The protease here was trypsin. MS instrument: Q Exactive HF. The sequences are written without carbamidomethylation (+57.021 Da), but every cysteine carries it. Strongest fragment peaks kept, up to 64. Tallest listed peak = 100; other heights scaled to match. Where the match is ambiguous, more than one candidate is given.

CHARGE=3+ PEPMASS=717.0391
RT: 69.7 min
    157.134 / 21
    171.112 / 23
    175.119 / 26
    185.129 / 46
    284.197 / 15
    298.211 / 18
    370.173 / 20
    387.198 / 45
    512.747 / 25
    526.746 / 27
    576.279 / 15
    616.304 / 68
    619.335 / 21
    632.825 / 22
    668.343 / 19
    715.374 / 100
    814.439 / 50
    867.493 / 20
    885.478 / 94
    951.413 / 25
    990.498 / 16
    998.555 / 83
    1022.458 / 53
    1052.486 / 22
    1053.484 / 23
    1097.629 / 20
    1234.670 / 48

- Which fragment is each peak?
  internal LA-CO (157.134); b2 (171.112); y1 (175.119); internal LA (185.129); b3 (284.197); y3-NH3 (370.173); y3 (387.198); b9^2 (526.746); b10^2 (576.279); y5 (616.304); b11^2 (632.825); b12^2 (668.343); y6 (715.374); y7 (814.439); y8 (885.478); y9 (998.555); b9 (1052.486); b9 13C (1053.484); y10 (1097.629)

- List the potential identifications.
  * GLLEDSHYHVLAVVTQPDR, probability 99%

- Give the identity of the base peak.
  m/z 715.374: y6, the last 6 residues (VTQPDR), charge 1+.

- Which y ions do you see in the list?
  y1, y3, y5, y6, y7, y8, y9 and y10.

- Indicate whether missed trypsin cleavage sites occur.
  There are none.

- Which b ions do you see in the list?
  b2, b3, b9, b10, b11 and b12.